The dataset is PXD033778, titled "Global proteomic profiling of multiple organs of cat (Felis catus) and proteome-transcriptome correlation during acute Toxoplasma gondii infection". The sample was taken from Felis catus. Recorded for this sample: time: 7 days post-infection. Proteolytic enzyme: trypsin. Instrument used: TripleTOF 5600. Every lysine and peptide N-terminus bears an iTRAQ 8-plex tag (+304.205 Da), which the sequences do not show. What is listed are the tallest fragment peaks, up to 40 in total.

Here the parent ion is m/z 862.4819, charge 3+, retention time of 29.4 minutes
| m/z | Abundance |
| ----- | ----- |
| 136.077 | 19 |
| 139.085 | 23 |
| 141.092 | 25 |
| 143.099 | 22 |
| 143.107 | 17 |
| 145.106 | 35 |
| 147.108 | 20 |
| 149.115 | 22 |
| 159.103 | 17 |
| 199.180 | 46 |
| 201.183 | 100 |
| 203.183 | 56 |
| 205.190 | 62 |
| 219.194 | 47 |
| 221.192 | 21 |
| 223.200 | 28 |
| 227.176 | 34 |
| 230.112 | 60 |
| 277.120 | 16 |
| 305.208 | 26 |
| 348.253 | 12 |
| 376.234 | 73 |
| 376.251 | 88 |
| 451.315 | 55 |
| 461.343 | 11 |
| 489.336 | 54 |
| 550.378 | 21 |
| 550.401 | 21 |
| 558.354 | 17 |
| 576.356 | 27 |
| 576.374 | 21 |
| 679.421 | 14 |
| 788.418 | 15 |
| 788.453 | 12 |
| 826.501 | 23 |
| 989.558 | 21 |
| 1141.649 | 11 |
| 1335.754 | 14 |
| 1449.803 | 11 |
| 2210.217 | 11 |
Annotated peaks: 451.315: y1; 550.378: y2; 679.421: y3; 826.501: y4; 989.558: y5; 2210.217: y13; 376.251: b1; 489.336: b2; 576.374: b3; 788.453: b5; 1335.754: b7; 1449.803: b8; 558.354: b3-H2O; 348.253: a1; 461.343: a2; 136.077: immonium Y
Peptide: AISPDKDNFYFEVK (prob. 99%)
Calculated mass: 2584.4305 Da
Precursor mass error: -2.6 ppm
Intensity explained: 33%
Protein match: proton-translocating NAD(P)(+) transhydrogenase (NNT, A0ABI7ZK95)
Observed mass: 2584.424 Da
Order not shown by the fragments: P4-D5, K6-D7